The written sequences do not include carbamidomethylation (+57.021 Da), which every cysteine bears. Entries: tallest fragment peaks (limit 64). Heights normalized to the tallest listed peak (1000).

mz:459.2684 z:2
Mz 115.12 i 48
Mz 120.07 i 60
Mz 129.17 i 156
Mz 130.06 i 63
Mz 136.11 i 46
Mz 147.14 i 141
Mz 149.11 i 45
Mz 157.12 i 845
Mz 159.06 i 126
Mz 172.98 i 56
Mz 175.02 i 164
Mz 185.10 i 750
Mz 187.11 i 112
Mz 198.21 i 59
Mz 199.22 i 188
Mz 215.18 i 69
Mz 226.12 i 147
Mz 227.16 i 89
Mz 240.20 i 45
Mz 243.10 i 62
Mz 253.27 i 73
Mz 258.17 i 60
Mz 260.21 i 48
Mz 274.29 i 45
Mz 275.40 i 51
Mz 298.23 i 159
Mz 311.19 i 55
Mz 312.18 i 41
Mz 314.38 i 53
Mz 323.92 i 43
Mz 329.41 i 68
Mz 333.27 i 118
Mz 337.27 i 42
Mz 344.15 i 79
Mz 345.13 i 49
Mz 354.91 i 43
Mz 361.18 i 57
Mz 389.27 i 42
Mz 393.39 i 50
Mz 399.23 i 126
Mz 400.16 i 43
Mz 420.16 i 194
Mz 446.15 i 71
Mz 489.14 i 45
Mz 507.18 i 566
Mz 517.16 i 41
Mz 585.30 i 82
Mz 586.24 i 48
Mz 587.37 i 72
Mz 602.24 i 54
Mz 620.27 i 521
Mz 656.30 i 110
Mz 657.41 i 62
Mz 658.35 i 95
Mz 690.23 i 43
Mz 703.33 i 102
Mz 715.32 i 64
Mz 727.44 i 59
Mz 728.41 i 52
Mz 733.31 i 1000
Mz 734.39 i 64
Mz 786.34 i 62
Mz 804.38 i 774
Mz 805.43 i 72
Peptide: LALLSSGEK (99%)
Modifications: none
Matched intensity: 63%
Bond coverage: 7 of 8
Observed mass: 916.522 Da
Residues the ladder does not order: G7-E8
Peak labels:
ion	m/z
y(1)	147.14
a(2)	157.12
b(2)	185.10
y(2)-H2O	258.17
b(3)	298.23
y(3)	333.27
y(4)	420.16
y(5)-H2O	489.14
y(5)	507.18
b(6)	585.30
y(6)-H2O	602.24
y(6)	620.27
y(7)-H2O	715.32
y(7)	733.31
y(7) M+1	734.39
y(8)-H2O	786.34
y(8)	804.38
y(8) M+1	805.43

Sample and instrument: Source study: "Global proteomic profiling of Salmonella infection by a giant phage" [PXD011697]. The sample analysed here came from Salmonella phage SPN3US. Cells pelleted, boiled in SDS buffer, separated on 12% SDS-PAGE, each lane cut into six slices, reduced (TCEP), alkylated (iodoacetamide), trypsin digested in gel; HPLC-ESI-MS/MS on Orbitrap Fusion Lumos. Conditions of this sample: material: cells; medium: M9CA medium with glucose. The protein sample was treated with trypsin for digestion. For these measurements the instrument was Orbitrap Fusion Lumos. Expect fragment mass errors of up to 0.5 m/z.